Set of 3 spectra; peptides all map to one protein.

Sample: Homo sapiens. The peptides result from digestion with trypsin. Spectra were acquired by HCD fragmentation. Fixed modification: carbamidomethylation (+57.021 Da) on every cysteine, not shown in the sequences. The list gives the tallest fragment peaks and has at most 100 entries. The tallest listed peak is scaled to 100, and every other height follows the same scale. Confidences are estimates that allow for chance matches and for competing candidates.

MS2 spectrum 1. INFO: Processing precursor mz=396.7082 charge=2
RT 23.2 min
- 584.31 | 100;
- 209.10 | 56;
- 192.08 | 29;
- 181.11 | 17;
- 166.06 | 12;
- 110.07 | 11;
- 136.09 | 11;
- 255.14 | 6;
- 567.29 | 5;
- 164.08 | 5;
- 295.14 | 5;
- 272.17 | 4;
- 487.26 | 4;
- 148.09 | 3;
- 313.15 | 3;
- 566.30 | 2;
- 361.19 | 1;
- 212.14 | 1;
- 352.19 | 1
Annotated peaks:
| m/z | ion |
|---|---|
| 272.17 | y2 +PR |
| 487.26 | y4 +SQ |
| 584.31 | y5 +P |
| 361.19 | y6^2 +H |
| 209.10 | b2 +AH |
| 255.14 | y2-NH3 |
| 566.30 | y5-H2O |
| 567.29 | y5-NH3 |
| 181.11 | a2 |
| 295.14 | internal PSQ-H2O |
| 313.15 | internal PSQ |
| 110.07 | imm. H |
Putative peptide: AHPSQPR (prob. 0.99)

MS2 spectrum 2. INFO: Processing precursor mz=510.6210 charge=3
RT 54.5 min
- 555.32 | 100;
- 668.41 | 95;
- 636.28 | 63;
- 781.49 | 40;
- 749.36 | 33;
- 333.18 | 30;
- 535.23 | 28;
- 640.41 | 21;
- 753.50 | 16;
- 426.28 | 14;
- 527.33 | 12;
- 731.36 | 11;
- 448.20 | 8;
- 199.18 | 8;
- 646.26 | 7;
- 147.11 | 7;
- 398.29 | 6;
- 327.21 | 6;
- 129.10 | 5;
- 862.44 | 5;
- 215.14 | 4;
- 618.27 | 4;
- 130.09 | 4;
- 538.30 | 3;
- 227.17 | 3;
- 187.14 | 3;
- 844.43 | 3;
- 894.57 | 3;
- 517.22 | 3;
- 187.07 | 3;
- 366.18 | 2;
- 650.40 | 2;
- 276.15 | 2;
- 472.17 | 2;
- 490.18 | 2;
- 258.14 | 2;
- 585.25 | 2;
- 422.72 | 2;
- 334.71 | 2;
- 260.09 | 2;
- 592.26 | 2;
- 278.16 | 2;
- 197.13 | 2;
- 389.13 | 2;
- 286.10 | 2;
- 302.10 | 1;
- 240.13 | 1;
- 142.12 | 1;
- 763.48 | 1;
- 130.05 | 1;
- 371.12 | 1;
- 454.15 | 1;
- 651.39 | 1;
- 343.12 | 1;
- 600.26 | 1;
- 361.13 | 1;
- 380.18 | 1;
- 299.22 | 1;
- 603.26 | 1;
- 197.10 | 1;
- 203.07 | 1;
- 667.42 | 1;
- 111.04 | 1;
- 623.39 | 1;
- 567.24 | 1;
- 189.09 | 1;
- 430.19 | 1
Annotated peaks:
| m/z | ion |
|---|---|
| 147.11 | y1 +K |
| 276.15 | y2 +E |
| 333.18 | y3 +G |
| 448.20 | y4 +D |
| 535.23 | y5 +S |
| 636.28 | y6 +T |
| 749.36 | y7 +L |
| 862.44 | y8 +L |
| 327.21 | b3 +RGI |
| 426.28 | b4 +V |
| 555.32 | b5 +E |
| 278.16 | b5^2 |
| 668.41 | b6 +L |
| 334.71 | b6^2 |
| 781.49 | b7 +L |
| 894.57 | b8 +L |
| 129.10 | y1-H2O |
| 130.09 | y1-NH3 |
| 258.14 | y2-H2O |
| 430.19 | y4-H2O |
| 517.22 | y5-H2O |
| 618.27 | y6-H2O |
| 731.36 | y7-H2O |
| 366.18 | y7-H2O^2 |
| 844.43 | y8-H2O |
| 422.72 | y8-H2O^2 |
| 197.10 | b2-NH3 |
| 538.30 | b5-NH3 |
| 650.40 | b6-H2O |
| 651.39 | b6-NH3 |
| 763.48 | b7-H2O |
| 299.22 | a3 |
| 398.29 | a4 |
| 527.33 | a5 |
| 640.41 | a6 |
| 753.50 | a7 |
| 187.07 | internal GE |
| 187.14 | internal LT-CO |
| 189.09 | internal TS |
| 197.13 | internal LT-H2O |
| 199.18 | internal LL-CO |
| 203.07 | internal SD |
| 215.14 | internal LT |
| 227.17 | internal LL |
| 260.09 | internal SDG |
| 302.10 | internal DGE |
| 361.13 | internal TSDG |
| 389.13 | internal SDGE |
Putative peptide: RGIVELLLTSDGEK (prob. 0.99)

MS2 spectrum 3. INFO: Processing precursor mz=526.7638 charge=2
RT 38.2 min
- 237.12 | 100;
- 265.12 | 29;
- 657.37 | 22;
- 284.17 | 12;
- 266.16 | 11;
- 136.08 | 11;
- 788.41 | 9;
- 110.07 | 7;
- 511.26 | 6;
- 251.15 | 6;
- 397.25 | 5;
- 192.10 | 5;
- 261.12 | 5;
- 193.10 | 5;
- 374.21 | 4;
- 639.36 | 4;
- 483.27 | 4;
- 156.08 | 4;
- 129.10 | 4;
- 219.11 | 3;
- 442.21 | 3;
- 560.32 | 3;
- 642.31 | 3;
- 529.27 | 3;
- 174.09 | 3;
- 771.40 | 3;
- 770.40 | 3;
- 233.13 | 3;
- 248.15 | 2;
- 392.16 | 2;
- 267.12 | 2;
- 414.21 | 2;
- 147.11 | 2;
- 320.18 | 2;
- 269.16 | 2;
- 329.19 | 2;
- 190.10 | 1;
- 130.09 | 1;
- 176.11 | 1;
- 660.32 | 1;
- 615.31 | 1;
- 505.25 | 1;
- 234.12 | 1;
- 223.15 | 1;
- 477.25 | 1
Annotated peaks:
| m/z | ion |
|---|---|
| 147.11 | y1 +K |
| 284.17 | y2 +H |
| 397.25 | y3 +L |
| 560.32 | y4 +Y |
| 657.37 | y5 +P |
| 329.19 | y5^2 |
| 788.41 | y6 +M |
| 265.12 | b2 +TY |
| 129.10 | y1-H2O |
| 130.09 | y1-NH3 |
| 266.16 | y2-H2O |
| 237.12 | a2 |
| 223.15 | internal LH-CO |
| 233.13 | internal PY-CO |
| 251.15 | internal LH |
| 261.12 | internal PY |
| 374.21 | internal PYL |
| 392.16 | internal YMP |
| 414.21 | internal YLH |
| 505.25 | internal MPYL |
| 511.26 | internal PYLH |
| 110.07 | imm. H |
| 136.08 | imm. Y |
Putative peptide: TYMPYLHK (prob. 0.99)

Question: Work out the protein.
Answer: Beta-galactosidase-1-like protein 3 (GLB1L3, Q8NCI6).

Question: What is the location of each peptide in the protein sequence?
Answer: AHPSQPR (44-50), TYMPYLHK (236-243), RGIVELLLTSDGEK (248-261).

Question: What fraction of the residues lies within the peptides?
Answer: In residues: 29 of 653, or 4%.